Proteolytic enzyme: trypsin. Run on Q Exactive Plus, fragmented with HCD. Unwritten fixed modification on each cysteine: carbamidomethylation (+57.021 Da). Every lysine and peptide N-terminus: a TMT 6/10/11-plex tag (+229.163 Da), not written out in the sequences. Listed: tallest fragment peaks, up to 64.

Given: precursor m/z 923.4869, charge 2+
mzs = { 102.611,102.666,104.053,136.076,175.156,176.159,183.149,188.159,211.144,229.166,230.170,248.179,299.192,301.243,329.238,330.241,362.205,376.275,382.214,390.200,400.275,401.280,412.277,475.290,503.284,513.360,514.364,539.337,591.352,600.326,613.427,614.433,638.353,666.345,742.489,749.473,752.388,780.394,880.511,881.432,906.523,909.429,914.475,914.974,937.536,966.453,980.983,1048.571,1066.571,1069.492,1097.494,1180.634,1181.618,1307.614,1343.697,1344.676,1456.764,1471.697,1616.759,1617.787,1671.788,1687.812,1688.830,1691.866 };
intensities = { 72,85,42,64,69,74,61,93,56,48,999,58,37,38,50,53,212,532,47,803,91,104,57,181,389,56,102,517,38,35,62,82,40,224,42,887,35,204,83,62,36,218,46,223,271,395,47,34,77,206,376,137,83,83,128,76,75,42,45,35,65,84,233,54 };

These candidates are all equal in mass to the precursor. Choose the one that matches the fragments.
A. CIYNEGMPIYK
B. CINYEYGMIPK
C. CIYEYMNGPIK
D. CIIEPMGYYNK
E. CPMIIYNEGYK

CIYNEGMPIYK, listed as A.

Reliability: confident, 99%
Peak annotations:
ion	m/z
y(1)	376.275
y(2)	539.337
y(4)	749.473
y(5)	880.511
y(6)	937.536
y(7)	1066.571
y(9)	1343.697
y(10)	1456.764
b(1)	390.200
b(2)	503.284
b(3)	666.345
b(4)	780.394
b(5)	909.429
b(6)	966.453
b(7)	1097.494
y(7)-H2O	1048.571
a(1)	362.205
a(2)	475.290
a(3)	638.353
a(5)	881.432
a(7)	1069.492
p-H2O++	914.475
p-NH3++	914.974
internal-PI-CO	183.149
internal-PI	211.144
imm M	104.053
imm Y	136.076
cleaved tag	230.170